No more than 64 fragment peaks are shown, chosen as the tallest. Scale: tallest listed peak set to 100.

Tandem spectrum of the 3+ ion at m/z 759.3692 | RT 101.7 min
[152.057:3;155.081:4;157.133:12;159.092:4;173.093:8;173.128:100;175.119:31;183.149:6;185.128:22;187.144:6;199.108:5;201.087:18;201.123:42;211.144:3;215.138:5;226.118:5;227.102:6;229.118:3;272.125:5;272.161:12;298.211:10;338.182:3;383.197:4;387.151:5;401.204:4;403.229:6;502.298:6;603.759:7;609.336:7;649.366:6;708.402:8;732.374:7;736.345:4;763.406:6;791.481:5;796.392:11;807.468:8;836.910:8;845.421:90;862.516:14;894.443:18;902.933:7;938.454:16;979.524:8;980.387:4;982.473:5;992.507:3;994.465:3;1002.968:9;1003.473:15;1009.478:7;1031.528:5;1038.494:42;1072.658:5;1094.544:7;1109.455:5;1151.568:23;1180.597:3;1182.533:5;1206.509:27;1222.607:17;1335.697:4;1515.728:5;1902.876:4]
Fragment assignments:
y1: 175.119
y3: 403.229
y4: 502.298
y5: 649.366
y6: 763.406
y7: 894.443
y8: 1009.478
y12^2: 732.374
y14^2: 845.421
y15^2: 902.933
y16^2: 938.454
y17^2: 1002.968
y18^2: 1038.494
b2: 201.123
b3: 272.161
b4: 401.204
y14-NH3^2: 836.910
y17-NH3^2: 994.465
a2: 173.128
int(IA-CO): 157.133
int(AE-CO): 173.093
int(IA): 185.128
int(PE-CO): 199.108
int(AE): 201.087
int(PE): 227.102
int(LD): 229.118
int(AEA): 272.125
int(AEAD): 387.151
y17^2 M+1: 1003.473
Best match: SIAEADPERQGLDMNFVLDR (prob. 0.99)
PTMs: none; Molecular formula: C96H154N28O34S; Mass error: -2.0 ppm; Backbone bonds with an ion: 13 of 19; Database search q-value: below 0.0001; Organism: Ruegeria pomeroyi; Neutral mass: 2275.086 Da; Order taken from the database: S1-I2, P7-E8, R9-L12, L18-D19

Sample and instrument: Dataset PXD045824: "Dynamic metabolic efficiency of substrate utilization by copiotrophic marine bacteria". The study's record names Alteromonas macleodii and Ruegeria pomeroyi DSS-3. The sample: strain: DSS-3; material: cells; medium: glucose + acetate. Cleaved with trypsin. Mass spectrometer used: Orbitrap Fusion.